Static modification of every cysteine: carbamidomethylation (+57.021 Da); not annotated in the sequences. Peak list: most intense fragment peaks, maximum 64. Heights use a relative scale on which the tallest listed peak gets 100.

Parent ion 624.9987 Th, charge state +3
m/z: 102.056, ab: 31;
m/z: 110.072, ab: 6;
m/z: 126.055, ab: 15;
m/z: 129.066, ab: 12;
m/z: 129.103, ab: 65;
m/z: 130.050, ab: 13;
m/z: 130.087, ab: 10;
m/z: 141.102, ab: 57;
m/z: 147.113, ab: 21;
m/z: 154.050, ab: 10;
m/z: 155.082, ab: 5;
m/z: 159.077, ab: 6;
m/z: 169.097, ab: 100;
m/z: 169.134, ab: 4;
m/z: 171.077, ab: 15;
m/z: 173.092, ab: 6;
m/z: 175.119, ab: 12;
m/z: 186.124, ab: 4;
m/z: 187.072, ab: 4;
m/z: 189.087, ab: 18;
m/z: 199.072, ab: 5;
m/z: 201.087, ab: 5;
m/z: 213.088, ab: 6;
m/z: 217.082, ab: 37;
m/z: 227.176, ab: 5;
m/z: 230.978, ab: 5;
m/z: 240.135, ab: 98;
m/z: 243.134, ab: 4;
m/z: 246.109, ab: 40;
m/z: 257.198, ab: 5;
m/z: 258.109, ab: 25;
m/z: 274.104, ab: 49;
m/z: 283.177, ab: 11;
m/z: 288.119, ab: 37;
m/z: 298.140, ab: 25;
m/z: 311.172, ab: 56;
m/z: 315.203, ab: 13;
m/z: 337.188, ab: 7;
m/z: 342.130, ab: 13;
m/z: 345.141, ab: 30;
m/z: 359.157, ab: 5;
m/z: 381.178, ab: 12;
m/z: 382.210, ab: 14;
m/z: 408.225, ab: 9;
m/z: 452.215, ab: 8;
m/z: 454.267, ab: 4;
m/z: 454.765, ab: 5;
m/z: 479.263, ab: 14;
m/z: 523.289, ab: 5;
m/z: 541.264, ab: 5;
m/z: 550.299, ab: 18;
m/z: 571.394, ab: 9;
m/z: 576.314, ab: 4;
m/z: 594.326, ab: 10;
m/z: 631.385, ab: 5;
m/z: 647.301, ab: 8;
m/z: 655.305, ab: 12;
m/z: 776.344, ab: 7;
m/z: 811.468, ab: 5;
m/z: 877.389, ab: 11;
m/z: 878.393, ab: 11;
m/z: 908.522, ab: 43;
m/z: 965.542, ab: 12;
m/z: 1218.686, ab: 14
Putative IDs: unknown

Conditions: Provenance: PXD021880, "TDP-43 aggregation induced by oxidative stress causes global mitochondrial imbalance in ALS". Taxon: Mus musculus. Proteolysis: trypsin. MS instrument: Q Exactive HF. Where isotope peaks gave a fragment's charge, it was converted to its singly charged m/z.